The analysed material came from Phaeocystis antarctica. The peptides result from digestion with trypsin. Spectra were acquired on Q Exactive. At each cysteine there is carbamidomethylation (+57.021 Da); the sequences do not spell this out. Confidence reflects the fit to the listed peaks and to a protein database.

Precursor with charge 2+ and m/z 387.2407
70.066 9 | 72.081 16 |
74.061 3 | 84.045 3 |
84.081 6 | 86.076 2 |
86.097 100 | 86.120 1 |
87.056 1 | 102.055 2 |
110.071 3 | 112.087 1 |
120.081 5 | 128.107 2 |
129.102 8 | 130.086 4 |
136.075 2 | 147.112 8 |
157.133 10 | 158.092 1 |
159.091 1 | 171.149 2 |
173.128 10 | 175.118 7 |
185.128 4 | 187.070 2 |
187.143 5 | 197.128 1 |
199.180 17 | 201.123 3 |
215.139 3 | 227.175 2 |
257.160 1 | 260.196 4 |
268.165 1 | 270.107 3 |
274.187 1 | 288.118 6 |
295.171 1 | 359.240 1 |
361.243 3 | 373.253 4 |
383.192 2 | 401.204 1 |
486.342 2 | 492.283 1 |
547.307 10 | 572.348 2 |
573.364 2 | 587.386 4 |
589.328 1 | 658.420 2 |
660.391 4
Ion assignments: y1 +K 147.112, y2 +L 260.196, y3 +T 361.243, y5 +GE 547.307, y6 +L 660.391, b2 +LL 227.175, y1-H2O 129.102, y1-NH3 130.086, a2 199.180, internal GE 187.070, internal TL-CO 187.143, internal TL-H2O 197.128, internal TL 215.139, internal GET-H2O 270.107, internal GET 288.118, internal LGET 401.204, immonium T 74.061, immonium E-H2O 84.045, immonium K-NH3 84.081, immonium L/I 86.097, immonium E 102.055
Likeliest peptide: LLGETLK - 98%
Modifications: none | Molecular formula: C35H64N8O11 | Calculated mass: 772.4695 Da | Mass error: -3.4 ppm | Cleavages seen: 5 of 6 | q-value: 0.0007 | From protein: Thioredoxin domain-containing protein (PANT1444_LOCUS3038, A0A7S0E2L2) | Measured neutral mass: 772.467 Da